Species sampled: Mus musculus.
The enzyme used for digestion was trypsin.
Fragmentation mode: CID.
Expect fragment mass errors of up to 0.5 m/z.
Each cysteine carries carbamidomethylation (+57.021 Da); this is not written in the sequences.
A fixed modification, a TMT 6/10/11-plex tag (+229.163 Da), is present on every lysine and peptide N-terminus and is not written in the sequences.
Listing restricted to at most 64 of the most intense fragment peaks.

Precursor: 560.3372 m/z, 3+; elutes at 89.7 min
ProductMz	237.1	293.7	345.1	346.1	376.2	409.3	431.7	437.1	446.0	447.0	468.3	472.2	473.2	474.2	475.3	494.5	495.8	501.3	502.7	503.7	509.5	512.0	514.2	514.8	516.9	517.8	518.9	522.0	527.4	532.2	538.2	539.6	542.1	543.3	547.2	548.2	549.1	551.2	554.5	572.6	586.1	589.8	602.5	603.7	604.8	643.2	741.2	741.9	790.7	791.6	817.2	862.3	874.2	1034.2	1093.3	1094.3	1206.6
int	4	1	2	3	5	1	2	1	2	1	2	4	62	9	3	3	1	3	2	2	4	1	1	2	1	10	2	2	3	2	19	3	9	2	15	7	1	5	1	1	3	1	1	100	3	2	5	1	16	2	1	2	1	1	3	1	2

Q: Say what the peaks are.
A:
| m/z | ion |
|---|---|
| 603.7 | b9++ or y9++ |
| 473.2 | y2 |
| 538.2 | b8-H2O++ |
| 547.2 | b8++ |
| 376.2 | y1 |
| 237.1 | y2++ |
| 431.7 | b5++ |

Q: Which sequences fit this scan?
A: MLQFISSGLPK
Conf.: secure

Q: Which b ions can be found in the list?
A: b5 and b8.

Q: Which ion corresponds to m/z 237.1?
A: m/z 237.1 is y2++: the last 2 residues (PK), charge 2+.